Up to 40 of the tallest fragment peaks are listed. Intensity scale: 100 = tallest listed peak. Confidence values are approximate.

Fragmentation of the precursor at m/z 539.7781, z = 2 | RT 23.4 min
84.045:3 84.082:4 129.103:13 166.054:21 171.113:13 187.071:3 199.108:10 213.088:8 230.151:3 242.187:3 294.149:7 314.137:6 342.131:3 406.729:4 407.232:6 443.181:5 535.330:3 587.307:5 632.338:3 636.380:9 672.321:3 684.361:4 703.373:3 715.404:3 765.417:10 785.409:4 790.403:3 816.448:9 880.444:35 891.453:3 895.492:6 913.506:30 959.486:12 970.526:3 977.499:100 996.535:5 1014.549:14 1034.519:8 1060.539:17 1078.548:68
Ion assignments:
mz,ion
977.499,y8
1078.548,precursor
880.444,y7
913.506,b8
166.054,y1
171.113,a2
959.486,y8-H2O
765.417,y6
199.108,b2
636.380,y5
816.448,y7-CH4SO
213.088,int. PD
294.149,y2
407.232,y3
895.492,b8-H2O
314.137,b3
443.181,b4
785.409,b7
84.082,imm K-NH3
684.361,int. PDETKL
535.330,y4
230.151,y2-CH4SO
84.045,imm E-H2O
672.321,b6
342.131,int. PDE
242.187,int. KL
Rank 1: TPDETKLKM(ox)
Assignment confidence: almost certain
Could also be: n/a
Formula: C45H79N11O17S
Monoisotopic mass: 1077.5376 Da
Precursor mass error: +3.7 ppm
Cleavages seen: 8 of 8
Protein's organism: Homo sapiens
Neutral mass: 1077.542 Da

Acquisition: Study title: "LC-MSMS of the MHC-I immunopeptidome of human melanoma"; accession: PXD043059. organism=Homo sapiens. Conditions of this sample: extract: MHC class I immunoprecipitated peptides. Prep note: protease digestion skipped. Spectra from orbitrap.